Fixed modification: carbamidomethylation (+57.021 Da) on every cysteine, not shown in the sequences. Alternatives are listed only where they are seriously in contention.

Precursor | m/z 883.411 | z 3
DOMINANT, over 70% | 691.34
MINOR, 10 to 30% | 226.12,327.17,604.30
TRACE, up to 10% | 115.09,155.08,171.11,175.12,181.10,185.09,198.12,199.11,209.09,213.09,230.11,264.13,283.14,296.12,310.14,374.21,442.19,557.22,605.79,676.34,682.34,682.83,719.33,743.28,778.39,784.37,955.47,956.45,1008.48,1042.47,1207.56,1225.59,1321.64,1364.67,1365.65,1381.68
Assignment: PQTPTPSEQDADPGPASPRDTEAQR
Confidence: 0.90
Modified residues: none
Neutral mass: 2647.211 Da
Marked peaks:
ion	m/z
int PG	155.08
int TP-CO	171.11
y1+	175.12
int TP-H2O	181.10
int PS	185.09
a2+	198.12
int TP	199.11
b2-NH3+	209.09
int DP	213.09
b2+	226.12
int QT	230.11
b3-NH3+	310.14
b3+	327.17
y3+	374.21
int PSEQ	442.19
int PSEQD	557.22
y5+	604.30
y11-NH3++	605.79
y13-H2O++	682.34
y13-NH3++	682.83
y13++	691.34
y6+	719.33
y15++	784.37
y13+	1381.68

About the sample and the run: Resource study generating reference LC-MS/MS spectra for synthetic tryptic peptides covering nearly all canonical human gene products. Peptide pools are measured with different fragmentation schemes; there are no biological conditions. Sample details: run type: standard. Spectra were acquired by HCD fragmentation. No biological sample was used; the peptides were synthesised.